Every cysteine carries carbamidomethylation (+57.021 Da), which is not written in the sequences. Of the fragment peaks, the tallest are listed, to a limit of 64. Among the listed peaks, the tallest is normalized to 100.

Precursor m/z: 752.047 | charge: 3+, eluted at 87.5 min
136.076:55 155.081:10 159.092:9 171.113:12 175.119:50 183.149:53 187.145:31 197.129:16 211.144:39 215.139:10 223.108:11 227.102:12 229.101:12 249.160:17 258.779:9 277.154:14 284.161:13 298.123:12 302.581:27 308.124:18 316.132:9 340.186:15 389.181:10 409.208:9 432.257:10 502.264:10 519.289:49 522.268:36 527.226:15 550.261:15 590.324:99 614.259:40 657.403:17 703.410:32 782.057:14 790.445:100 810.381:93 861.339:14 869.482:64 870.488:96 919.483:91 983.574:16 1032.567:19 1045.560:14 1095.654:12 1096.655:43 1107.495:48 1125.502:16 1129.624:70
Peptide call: IM(ox)EHSPVPMSPLESLASSAVR
Confidence in the match: almost certain
Not ruled out: none found
Calculated monoisotopic mass: 2253.1133 Da
Bond coverage: 12 of 20
Species: Cajanus cajan
Observed mass: 2253.119 Da
Order taken from the database: I1-H4, P6-V7, P8-S10, S18-V20
Fragment assignments:
  175.12 y1
  432.26 y4
  519.29 y5
  590.32 y6
  703.41 y7
  790.45 y8
  919.48 y9
  1032.57 y10
  1129.62 y11
  527.23 b4
  614.26 b5
  810.38 b7
  1125.50 b10
  502.26 y5-NH3
  197.13 b2-CH4SO
  550.26 b5-CH4SO
  1107.50 b10-H2O
  171.11 AV internal
  183.15 PL-CO internal
  211.14 PL internal
  229.10 PM internal
  284.16 SPV internal
  298.12 PMS-H2O internal
  316.13 PMS internal
  340.19 PLE internal
Probably co-isolated: SYGVLIPDQGIALR [z=2] - b3 308.12, y6 657.40, y8 869.48, y10 1095.65

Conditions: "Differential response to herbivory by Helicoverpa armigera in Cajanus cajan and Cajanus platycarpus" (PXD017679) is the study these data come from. The sample derives from Cajanus cajan. Sample conditions: material: leaf. Proteins were subjected to digestion with trypsin. Instrument | Q Exactive HF.